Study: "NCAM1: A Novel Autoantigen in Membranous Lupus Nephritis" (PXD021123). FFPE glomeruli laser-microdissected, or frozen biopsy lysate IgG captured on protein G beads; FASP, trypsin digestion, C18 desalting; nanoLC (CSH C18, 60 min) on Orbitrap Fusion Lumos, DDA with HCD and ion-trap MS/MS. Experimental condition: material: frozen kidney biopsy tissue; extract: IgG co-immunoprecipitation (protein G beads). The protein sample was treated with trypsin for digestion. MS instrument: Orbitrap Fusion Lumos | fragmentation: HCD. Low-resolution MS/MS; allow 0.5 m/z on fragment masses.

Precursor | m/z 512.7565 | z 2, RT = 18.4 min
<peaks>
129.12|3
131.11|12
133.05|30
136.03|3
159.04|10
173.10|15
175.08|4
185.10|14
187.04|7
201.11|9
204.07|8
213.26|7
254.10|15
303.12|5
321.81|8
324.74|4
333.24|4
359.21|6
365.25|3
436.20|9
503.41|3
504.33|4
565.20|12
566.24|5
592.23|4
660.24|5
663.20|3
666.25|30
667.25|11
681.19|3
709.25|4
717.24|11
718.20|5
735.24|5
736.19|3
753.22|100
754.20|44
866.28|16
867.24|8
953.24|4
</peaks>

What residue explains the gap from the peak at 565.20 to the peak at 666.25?
The residue matching the gap of 101.05 is threonine (T), residue mass 101.05.

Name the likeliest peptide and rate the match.
ASISTENFR, probability 99%

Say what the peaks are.
y6 at 753.22, y6 M+1 at 754.20, y5 at 666.25, y7 at 866.28, b3-18 at 254.10, a2 at 131.11, y4 at 565.20, y5 M+1 at 667.25, b2 at 159.04, y3 at 436.20, y7 M+1 at 867.24, b4 at 359.21, y4 M+1 at 566.24, y6-18 at 735.24, y1 at 175.08

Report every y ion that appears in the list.
y1, y3, y4, y5, y6 and y7.

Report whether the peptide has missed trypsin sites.
None present.